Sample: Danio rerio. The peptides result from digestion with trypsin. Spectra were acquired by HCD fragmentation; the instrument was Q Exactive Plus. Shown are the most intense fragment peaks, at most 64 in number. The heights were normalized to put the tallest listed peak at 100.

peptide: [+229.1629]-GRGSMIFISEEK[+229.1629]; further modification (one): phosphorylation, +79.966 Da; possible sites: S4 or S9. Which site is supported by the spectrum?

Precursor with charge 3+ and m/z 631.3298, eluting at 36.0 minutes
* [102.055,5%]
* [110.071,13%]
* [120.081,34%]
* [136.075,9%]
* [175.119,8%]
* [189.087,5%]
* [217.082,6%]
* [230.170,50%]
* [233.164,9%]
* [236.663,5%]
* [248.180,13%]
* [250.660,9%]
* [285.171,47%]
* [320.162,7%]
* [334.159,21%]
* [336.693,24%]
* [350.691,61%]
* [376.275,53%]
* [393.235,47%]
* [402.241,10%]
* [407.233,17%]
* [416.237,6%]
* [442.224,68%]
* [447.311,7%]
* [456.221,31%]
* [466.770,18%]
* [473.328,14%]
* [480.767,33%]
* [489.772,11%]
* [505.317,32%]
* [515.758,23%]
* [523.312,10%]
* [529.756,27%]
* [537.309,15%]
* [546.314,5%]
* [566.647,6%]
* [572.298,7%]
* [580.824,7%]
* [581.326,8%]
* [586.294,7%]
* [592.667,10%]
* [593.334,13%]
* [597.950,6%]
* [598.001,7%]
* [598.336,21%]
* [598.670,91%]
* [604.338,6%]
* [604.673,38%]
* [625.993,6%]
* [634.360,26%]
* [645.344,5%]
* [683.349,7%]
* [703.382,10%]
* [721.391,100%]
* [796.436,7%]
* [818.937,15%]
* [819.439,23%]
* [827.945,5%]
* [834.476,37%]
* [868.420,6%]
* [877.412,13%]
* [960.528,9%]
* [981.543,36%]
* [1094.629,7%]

The modification must be on S4, not on S9, to fit y4 at 721.391, y5 at 834.476 and y6 at 981.543. S4 is the site: [+229.1629]-GRGS[+79.9663]MIFISEEK[+229.1629].

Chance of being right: 0.99
Labelled peaks: 102.055 = Imm-E, 120.081 = Imm-F, 189.087 = int. SE-CO, 217.082 = int. SE, 230.170 = whole tag, 250.660 = b3++, 285.171 = b4-H3PO4++, 334.159 = b4++, 350.691 = b5-H3PO4++, 376.275 = y1, 407.233 = b6-H3PO4++, 456.221 = b6++, 480.767 = b7-H3PO4++, 505.317 = y2, 529.756 = b7++, 537.309 = b8-H3PO4++, 580.824 = b9-H3PO4++, 581.326 = b9-H3PO4++ M+1, 586.294 = b8++, 598.670 = parent-H3PO4+++, 604.338 = y8-H2O++, 634.360 = y3, 645.344 = b10-H3PO4++, 703.382 = y4-H2O, 721.391 = y4, 834.476 = y5, 960.528 = b7-H3PO4, 981.543 = y6, 1094.629 = y7